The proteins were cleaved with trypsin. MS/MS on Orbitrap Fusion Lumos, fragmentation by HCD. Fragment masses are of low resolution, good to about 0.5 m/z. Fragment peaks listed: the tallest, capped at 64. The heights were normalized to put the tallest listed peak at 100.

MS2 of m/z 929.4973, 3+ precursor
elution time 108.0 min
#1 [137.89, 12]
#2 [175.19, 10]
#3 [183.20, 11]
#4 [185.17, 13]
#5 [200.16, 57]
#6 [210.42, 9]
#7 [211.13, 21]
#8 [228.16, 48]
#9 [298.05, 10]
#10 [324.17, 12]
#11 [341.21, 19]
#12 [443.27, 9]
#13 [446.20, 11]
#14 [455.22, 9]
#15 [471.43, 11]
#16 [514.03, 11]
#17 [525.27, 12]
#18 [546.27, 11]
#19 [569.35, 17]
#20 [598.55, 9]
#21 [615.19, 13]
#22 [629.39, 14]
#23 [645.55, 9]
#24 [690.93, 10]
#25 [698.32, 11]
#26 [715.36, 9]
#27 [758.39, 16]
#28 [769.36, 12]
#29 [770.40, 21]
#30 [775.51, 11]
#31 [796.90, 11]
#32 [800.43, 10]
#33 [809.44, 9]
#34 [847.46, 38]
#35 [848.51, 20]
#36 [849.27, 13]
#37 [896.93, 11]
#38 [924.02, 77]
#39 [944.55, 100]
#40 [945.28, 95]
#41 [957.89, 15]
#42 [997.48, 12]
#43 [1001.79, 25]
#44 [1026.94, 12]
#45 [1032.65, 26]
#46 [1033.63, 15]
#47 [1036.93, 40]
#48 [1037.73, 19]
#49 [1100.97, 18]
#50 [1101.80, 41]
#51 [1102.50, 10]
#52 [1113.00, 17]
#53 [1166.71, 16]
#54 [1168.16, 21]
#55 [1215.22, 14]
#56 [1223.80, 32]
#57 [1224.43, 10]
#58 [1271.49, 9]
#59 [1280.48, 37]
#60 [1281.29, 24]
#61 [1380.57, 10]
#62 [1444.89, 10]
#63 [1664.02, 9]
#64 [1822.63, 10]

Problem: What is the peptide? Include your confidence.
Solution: QVINMEALPQAFAELVGKPLYPMAR [confident, 99%]

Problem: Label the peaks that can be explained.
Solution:
175.19  y1
847.46  y7
1032.65  y9
1444.89  y13
796.90  y14^2
944.55  y17^2
1036.93  y19^2
1100.97  y20^2
1166.71  y21^2
1223.80  y22^2
1280.48  y23^2
228.16  b2
341.21  b3
455.22  b4
715.36  b6
598.55  b11^2
211.13  b2-17
324.17  b3-17
569.35  b5-17
769.36  b7-17
200.16  a2
758.39  a7
698.32  b6-17 or b13-18^2
1271.49  b23^2 or y23-18^2
848.51  y7+i
1033.63  y9+i

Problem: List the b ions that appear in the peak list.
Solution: b2, b3, b4, b6 and b11.

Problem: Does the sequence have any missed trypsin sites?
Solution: No.

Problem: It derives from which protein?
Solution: Tyrosine-protein phosphatase non-receptor type 13 (Ptpn13, Q64512), residues 977 to 1001.

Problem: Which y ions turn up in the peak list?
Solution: y1, y7, y9, y13, y14, y17, y19, y20, y21, y22 and y23.